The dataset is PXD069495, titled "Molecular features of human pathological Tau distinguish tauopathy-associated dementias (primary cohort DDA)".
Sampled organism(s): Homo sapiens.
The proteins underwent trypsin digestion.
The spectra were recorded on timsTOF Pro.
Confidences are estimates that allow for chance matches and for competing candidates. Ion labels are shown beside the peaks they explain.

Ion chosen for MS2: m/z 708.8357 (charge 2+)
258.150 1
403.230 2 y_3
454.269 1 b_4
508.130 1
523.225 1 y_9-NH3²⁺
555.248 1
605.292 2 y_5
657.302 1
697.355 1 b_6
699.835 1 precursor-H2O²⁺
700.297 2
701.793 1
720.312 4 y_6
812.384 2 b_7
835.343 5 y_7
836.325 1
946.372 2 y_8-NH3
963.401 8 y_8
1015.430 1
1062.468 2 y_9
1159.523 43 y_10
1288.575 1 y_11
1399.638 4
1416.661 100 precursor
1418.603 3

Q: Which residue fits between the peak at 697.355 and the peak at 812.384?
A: Between the peaks lies a gap of 115.029, matching aspartate (D), for which the residue mass is 115.027.

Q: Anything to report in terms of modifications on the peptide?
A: No reportable modification.

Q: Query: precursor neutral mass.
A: 1415.657 Da; that is (m/z − 1.00728) times 2.

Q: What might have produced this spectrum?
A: KEPVQDDSDLDR (confidence 0.99)

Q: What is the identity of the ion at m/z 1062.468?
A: m/z: 1062.468 | Ion: y_9 | Description: the last 9 residues (VQDDSDLDR), charge 1+

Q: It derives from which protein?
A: Cytoplasmic dynein 1 intermediate chain 1 (DYNC1I1, O14576), residues 43 to 54.

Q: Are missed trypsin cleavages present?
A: 1, on the C-terminal side of K1.